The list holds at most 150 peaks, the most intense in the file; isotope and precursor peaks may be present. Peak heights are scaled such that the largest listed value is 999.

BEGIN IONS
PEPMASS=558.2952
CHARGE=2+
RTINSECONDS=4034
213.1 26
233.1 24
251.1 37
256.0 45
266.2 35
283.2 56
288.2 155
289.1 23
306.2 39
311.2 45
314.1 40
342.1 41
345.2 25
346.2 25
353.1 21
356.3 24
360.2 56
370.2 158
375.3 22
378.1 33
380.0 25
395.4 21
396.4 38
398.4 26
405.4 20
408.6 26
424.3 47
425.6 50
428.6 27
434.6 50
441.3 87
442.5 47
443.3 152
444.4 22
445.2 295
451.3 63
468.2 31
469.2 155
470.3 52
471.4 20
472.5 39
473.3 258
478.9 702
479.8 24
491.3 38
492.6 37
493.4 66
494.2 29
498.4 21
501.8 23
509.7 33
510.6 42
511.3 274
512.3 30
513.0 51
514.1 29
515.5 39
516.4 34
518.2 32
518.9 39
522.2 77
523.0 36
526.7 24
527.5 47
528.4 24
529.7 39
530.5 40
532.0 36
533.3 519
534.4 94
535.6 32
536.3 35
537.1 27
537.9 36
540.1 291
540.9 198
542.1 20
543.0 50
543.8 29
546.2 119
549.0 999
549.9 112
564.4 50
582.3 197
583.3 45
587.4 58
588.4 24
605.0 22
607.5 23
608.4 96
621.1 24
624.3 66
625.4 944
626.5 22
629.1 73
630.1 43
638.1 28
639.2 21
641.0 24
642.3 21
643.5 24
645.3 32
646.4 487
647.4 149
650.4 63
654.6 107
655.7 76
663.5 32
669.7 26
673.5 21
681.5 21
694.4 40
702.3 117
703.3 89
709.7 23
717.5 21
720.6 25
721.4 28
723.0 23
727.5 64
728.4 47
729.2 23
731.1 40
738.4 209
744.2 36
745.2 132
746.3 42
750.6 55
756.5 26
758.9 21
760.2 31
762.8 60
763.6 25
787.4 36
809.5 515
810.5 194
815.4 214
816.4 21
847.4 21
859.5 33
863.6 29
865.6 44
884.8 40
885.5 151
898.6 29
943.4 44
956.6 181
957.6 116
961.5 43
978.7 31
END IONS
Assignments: 283.2 -> y2; 396.4 -> y3; 511.3 -> y4; 625.4 -> y5; 738.4 -> y6; 885.5 -> y7; 443.3 -> y7^2+; 491.3 -> b4; 961.5 -> b8; 608.4 -> y5-NH3; 213.1 -> b2-H2O; 360.2 -> b3-H2O; 473.3 -> b4-H2O; 702.3 -> b6-H2O; 815.4 -> b7-H2O; 549.0 -> parent-H2O^2+; 512.3 -> y4 isotope; 626.5 -> y5 isotope
Plausible peptides:
* ETFINDIQK(+8.01) (very strong)
Molecular formula: C43[13C]6H78N10[15N]2O17; Precursor error: +0.8 ppm; Share of listed intensity explained: 29%; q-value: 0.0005; Precursor neutral mass: 1114.576 Da; Order not fixed by the main ion series: E1-T2

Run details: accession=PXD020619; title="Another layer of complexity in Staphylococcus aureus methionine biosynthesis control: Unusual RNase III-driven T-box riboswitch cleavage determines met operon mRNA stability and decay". Taxon: Staphylococcus aureus subsp. aureus str. Newman. The proteins underwent trypsin digestion. The technique used to fragment the peptides was CID. Fragment masses are of low resolution, good to about 0.5 m/z.